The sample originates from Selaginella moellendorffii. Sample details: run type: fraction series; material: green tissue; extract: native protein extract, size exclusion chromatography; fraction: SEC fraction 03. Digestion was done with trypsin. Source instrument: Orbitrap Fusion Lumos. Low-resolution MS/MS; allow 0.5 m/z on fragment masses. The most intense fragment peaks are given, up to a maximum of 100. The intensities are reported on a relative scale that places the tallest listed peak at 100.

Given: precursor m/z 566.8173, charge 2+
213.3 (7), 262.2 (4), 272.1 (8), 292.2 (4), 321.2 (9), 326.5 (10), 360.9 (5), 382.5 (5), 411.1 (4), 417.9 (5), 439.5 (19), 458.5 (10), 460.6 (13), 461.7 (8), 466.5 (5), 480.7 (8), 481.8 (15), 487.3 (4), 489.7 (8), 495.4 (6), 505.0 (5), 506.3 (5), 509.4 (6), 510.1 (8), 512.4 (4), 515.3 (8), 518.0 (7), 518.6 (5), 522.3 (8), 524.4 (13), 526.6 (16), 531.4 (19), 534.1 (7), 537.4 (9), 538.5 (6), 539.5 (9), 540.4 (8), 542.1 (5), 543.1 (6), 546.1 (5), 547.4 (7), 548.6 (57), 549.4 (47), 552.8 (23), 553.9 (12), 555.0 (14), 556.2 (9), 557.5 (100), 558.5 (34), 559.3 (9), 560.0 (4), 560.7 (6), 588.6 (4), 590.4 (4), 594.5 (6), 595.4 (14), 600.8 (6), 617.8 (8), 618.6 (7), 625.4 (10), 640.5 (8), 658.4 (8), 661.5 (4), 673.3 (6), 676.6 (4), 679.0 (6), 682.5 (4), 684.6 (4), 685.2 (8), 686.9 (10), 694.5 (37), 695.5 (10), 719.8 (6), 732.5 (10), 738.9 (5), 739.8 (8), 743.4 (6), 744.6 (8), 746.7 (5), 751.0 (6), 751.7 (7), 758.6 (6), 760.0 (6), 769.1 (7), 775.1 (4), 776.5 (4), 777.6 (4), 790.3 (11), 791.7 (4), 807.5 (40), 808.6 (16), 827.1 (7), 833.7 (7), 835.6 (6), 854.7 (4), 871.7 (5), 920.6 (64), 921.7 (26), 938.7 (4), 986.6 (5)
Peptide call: VLLLVW[Dioxidation]DDK
Reliability: fairly high
Modifications: dioxidation on W6
Chemical formula: C53H85N11O16
Intensity explained: 32%
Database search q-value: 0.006
Neutral mass: 1131.620 Da
Order taken from the database: V1-L2, W6-D7
Matched peaks:
557.5: precursor-H2O++
920.6: y7+
807.5: y6+
694.5: y5+
921.7: y7+ iso1
439.5: b4+
808.6: y6+ iso1
595.4: y4+
326.5: b3+
695.5: y5+ iso1
213.3: b2+
871.7: b7+
986.6: b8+
262.2: y2+